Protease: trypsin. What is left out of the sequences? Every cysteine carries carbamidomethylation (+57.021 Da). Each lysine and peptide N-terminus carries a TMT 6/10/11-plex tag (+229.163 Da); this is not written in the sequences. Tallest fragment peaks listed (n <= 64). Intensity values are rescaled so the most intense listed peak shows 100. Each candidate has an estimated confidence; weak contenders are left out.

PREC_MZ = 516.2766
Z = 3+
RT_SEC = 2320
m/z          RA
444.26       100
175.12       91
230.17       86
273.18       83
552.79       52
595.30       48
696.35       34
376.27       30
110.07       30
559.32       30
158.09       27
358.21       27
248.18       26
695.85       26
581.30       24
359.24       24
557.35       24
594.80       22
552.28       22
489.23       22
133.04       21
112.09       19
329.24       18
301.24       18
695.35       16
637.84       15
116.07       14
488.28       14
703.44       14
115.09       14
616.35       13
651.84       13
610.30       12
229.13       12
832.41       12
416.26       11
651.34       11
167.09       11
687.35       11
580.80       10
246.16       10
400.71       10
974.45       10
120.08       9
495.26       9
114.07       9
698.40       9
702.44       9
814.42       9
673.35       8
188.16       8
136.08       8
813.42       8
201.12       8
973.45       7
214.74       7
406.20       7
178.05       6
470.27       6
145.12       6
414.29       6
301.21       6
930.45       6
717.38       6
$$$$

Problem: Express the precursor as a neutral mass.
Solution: Applying (m/z − 1.00728) × 3 yields 1545.808 Da.

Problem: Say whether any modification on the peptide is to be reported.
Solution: Nope.

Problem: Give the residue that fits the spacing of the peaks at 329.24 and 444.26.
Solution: Taking the difference yields 115.02, in agreement with aspartate (D), residue mass 115.03.

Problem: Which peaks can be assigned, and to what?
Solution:
m/z 112.09: immonium R-NH3
m/z 133.04: immonium C(cam)
m/z 158.09: y1-NH3
m/z 175.12: y1
m/z 229.13: y2-NH3
m/z 230.17: tag ion
m/z 246.16: y2
m/z 301.24: a1
m/z 329.24: b1
m/z 358.21: y6^2
m/z 359.24: y3
m/z 444.26: b2
m/z 470.27: y4-H2O
m/z 488.28: y4
m/z 552.28: y9^2
m/z 557.35: b3
m/z 559.32: y5
m/z 594.80: b8^2
m/z 651.34: b9^2
m/z 651.84: b9^2 13C
m/z 698.40: y6-NH3
m/z 717.38: b4
m/z 813.42: y7-NH3
m/z 814.42: y7-NH3 13C
m/z 832.41: b5
m/z 973.45: y8-NH3

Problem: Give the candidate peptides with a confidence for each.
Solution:
  VDICDRAELAR (0.99)